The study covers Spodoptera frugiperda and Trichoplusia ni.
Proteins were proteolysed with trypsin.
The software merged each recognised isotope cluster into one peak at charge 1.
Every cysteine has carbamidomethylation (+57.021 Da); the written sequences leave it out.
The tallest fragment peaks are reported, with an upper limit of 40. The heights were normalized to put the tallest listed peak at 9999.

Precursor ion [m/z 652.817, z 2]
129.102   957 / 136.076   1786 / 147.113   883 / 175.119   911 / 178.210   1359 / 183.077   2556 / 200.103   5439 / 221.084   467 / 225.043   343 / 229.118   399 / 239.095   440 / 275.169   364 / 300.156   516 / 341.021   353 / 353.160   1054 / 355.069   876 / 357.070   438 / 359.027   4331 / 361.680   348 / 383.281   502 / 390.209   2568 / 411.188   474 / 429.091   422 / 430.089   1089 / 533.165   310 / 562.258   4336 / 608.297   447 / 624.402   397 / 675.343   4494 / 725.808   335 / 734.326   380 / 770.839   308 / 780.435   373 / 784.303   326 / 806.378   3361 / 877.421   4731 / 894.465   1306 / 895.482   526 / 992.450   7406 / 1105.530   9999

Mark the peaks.
175.119 is y1 +R; 390.209 is y3 +SQ; 562.258 is y5 +GD; 675.343 is y6 +L; 806.378 is y7 +M; 877.421 is y8 +A; 992.450 is y9 +D; 1105.530 is y10 +L; 200.103 is b2 +AQ; 608.297 is y11-H2O++; 183.077 is b2-NH3; 411.188 is b4-NH3; 229.118 is internal-LD; 300.156 is internal-LDA

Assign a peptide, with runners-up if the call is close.
AQLDAMLGDSQR, 99%